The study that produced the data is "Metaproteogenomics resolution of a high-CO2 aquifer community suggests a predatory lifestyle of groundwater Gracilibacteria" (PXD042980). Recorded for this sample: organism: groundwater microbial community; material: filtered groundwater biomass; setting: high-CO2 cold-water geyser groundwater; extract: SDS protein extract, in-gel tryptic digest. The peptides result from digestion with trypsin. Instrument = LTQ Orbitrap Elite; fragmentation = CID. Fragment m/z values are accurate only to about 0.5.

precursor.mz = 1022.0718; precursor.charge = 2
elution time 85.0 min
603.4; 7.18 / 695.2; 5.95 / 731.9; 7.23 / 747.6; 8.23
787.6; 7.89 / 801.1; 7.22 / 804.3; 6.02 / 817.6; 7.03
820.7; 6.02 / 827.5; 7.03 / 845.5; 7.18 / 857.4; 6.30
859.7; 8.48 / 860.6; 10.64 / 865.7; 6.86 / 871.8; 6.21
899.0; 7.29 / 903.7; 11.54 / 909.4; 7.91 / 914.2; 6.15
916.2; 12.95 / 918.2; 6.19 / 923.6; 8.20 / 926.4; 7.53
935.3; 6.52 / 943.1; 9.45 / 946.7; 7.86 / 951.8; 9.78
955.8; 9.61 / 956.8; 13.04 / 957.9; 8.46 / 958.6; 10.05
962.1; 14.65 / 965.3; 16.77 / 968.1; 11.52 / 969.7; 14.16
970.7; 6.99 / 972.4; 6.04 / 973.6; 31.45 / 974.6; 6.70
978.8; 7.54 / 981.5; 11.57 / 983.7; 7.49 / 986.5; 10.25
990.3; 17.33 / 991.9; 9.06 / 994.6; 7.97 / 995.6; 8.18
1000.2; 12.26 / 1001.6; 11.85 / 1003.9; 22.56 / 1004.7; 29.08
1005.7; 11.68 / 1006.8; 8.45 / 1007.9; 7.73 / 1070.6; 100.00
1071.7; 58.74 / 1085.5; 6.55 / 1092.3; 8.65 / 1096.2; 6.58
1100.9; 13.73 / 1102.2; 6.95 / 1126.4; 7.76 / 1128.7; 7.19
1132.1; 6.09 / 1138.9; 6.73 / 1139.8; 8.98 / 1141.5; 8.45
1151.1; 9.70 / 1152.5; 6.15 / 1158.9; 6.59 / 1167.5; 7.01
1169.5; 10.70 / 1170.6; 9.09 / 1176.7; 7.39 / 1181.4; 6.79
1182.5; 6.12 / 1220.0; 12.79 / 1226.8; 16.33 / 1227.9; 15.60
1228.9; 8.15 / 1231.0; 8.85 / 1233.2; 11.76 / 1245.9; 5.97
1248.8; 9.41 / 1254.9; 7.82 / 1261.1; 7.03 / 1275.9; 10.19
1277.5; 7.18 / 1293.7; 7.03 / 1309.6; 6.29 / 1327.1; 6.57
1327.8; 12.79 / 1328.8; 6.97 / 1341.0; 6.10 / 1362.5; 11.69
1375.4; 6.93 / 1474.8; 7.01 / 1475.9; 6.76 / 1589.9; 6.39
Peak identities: 817.6 b_7 | 857.4 b_8-NH3 | 859.7 y_16²⁺ | 860.6 y_8 | 916.2 y_17²⁺ | 973.6 y_9 | 974.6 y_9 13C | 1070.6 y_10 | 1071.7 y_10 13C | 1169.5 y_11 | 1170.6 y_11 13C | 1226.8 y_12 | 1227.9 y_12 13C | 1327.8 y_13 | 1328.8 y_13 13C | 1474.8 y_14 | 1475.9 y_14 13C | 1589.9 y_15
Sequence: IVLQDFTGVPLLADLAAMR
Chance of being right: 0.90
Lower-ranked matches: VILQDFTGVPLLADLAAMR 0.10
Different peptides fit this precursor.
Elemental formula: C93H155N23O26S; Calculated monoisotopic mass: 2042.1234 Da; Mass error: +2.7 ppm; Bond coverage: 10 of 18; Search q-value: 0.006; Residues whose order the peaks leave open: I1-V2, L12-R19